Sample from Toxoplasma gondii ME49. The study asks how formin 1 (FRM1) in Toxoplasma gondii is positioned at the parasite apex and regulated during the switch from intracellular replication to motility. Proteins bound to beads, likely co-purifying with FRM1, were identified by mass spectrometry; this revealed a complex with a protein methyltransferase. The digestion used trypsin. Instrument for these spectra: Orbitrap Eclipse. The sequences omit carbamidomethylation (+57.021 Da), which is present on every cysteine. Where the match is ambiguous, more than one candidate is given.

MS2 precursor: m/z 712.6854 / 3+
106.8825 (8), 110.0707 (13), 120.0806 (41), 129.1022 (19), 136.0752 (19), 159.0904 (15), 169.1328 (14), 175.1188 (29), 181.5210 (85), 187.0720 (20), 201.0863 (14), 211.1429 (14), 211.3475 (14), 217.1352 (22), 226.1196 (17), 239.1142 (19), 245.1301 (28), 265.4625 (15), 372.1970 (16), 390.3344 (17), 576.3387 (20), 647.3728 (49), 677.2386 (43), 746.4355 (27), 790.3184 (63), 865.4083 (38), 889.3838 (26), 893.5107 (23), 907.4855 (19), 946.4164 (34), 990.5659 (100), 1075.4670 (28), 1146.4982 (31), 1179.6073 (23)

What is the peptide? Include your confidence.
THYCDLVGEAPFVALTSQK
Reliability: 99%

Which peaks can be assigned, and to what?
y9 at 990.5659, b6 at 790.3184, y6 at 647.3728, b5 at 677.2386, immonium F at 120.0806, b8 at 946.4164, b10 at 1146.4982, b9 at 1075.4670, int PF at 245.1301, y7 at 746.4355, b7 at 889.3838, y8 at 893.5107, int PF-CO at 217.1352, int GE at 187.0720, y5 at 576.3387, y1-H2O at 129.1022, b2 at 239.1142, immonium Y at 136.0752, int EA at 201.0863, immonium H at 110.0707

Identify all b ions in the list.
b2, b5, b6, b7, b8, b9 and b10.

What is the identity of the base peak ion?
It is y9 at m/z 990.5659: the last 9 residues (PFVALTSQK), charge 1+.